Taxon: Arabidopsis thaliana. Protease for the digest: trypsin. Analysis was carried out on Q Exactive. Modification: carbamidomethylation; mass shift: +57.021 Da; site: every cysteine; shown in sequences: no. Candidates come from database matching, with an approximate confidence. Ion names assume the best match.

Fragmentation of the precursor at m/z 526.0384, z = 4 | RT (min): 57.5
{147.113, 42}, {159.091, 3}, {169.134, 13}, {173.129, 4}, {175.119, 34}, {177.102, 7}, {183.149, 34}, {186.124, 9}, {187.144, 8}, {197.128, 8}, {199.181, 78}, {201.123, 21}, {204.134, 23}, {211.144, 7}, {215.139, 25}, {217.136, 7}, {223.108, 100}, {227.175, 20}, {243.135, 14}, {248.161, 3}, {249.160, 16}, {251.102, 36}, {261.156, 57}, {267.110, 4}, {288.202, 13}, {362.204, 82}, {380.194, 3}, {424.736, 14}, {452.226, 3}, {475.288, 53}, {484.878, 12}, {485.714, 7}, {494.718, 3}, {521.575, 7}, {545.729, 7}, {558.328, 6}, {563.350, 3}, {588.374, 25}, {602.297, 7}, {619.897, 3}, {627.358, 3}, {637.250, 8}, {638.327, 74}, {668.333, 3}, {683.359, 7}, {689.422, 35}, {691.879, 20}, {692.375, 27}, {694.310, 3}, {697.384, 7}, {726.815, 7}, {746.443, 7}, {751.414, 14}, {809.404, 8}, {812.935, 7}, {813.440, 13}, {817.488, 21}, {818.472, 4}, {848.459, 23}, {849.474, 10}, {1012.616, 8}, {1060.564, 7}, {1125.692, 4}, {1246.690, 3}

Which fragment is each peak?
147.113 y(1); 204.134 y(2); 261.156 y(3); 362.204 y(4); 475.288 y(5); 588.374 y(6); 689.422 y(7); 817.488 y(9); 1060.564 y(11); 691.879 y(14)++; 812.935 y(16)++; 227.175 b(2); 186.124 y(2)-H2O; 683.359 y(14)-NH3++; 199.181 a(2); 173.129 LS-CO internal; 187.144 TL-CO internal; 197.128 TL-H2O internal; 201.123 LS internal; 215.139 TL internal; 223.108 SY-CO internal; 243.135 IE internal; 251.102 SY internal; 267.110 EH internal; 380.194 IEH internal; 452.226 EHGK internal; 692.375 y(14)++ isotope

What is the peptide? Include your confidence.
ILSYIEHGKNEGATLLTGGK, firm

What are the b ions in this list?
b2.

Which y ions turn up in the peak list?
y1, y2, y3, y4, y5, y6, y7, y9, y11, y14 and y16.